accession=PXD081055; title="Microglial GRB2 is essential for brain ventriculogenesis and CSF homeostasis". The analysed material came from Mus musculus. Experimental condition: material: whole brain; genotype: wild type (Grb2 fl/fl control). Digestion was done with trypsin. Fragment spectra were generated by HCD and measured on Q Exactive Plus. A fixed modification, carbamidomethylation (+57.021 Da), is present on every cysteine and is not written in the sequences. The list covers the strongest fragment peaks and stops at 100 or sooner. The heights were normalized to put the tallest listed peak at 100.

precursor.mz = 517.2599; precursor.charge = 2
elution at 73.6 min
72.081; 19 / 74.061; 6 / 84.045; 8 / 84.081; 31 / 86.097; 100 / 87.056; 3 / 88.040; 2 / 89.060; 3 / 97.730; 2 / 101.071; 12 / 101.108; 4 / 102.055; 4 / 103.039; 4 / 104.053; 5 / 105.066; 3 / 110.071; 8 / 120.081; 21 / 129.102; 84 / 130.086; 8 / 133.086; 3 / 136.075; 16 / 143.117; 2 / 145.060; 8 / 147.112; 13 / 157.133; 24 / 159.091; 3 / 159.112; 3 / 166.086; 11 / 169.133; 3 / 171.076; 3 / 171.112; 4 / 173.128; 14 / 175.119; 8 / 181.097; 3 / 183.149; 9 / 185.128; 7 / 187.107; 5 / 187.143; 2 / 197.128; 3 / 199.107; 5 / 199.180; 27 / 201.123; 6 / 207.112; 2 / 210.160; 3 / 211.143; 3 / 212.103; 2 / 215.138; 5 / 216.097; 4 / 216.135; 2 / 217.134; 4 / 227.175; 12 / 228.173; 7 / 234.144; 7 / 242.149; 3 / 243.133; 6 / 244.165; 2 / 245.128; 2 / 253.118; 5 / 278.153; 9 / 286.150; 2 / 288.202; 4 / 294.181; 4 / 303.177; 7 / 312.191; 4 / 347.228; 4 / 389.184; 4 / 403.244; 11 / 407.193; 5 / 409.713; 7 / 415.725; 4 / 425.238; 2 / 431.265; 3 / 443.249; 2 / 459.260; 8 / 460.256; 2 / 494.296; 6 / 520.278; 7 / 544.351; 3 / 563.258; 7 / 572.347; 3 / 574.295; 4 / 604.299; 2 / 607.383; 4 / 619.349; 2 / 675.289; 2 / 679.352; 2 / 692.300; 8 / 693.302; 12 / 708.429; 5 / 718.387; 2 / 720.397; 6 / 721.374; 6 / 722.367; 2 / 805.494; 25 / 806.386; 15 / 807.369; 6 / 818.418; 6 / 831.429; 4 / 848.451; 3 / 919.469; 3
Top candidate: SGAPFWSGPK - 80%
Neutral mass: 1032.505 Da
Peak annotations:
- y(1), 147.112
- y(2), 244.165
- y(5), 574.295
- y(7), 818.418
- y(7) 2+, 409.713
- b(2), 145.060
- b(3), 216.097
- y(1)-H2O, 129.102
- y(1)-NH3, 130.086
- immonium K-NH3, 84.081
- immonium K, 101.108
- immonium F, 120.081
- immonium W, 159.091